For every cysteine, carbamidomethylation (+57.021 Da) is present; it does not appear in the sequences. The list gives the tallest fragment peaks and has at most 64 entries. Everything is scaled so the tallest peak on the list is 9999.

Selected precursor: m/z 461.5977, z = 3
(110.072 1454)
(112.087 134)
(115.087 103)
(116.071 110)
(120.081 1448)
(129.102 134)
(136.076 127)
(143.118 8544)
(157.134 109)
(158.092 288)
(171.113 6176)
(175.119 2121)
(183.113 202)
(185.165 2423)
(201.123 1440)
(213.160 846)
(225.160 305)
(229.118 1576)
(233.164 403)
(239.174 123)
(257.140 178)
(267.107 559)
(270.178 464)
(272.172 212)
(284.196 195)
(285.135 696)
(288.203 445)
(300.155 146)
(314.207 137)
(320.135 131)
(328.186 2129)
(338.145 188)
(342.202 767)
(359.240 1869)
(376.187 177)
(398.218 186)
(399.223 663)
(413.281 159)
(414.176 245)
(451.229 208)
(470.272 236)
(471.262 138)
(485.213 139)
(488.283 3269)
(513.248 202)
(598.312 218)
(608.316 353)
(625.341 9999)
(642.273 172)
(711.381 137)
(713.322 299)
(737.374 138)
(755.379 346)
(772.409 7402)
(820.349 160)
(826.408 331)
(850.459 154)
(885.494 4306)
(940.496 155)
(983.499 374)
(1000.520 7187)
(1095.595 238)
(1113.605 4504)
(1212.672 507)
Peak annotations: 625.341 -> y5+ | 143.118 -> a2+ | 772.409 -> y6+ | 1000.520 -> y8+ | 171.113 -> b2+ | 1113.605 -> y9+ | 885.494 -> y7+ | 488.283 -> y4+ | 185.165 -> int VL-CO | 328.186 -> int VLD | 175.119 -> y1+ | 359.240 -> y3+ | 229.118 -> int LD | 110.072 -> imm(H) | 120.081 -> imm(F) | 201.123 -> int LD-CO | 213.160 -> int VL | 342.202 -> int LDL | 285.135 -> int FH | 399.223 -> int AVLD | 267.107 -> int HE | 1212.672 -> y10+ | 270.178 -> b3+ | 288.203 -> y2+ | 983.499 -> y8-NH3+ | 608.316 -> y5-NH3+ | 755.379 -> y6-NH3+ | 158.092 -> y1-NH3+ | 414.176 -> int FHE | 470.272 -> y4-H2O+ | 451.229 -> int HEAL | 513.248 -> int DLFH | 284.196 -> int AVL | 338.145 -> int HEA | 398.218 -> int LFH | 257.140 -> int FH-CO | 376.187 -> int DLF | 485.213 -> int FHEA | 112.087 -> imm(R-NH3) | 320.135 -> int HEA-H2O
Best hit: VAVLDLFHEALR [secure, 99%]
Formula: C64H103N17O17 | Error: -0.4 ppm | Cleavages seen: 10 of 11 | Species: Spodoptera frugiperda

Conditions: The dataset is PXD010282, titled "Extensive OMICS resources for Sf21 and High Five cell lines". Organisms in this study: Spodoptera frugiperda and Trichoplusia ni. Protein digestion was performed with trypsin. The peak lists were processed by MaxQuant, which moves fragments of known charge to their 1+ m/z.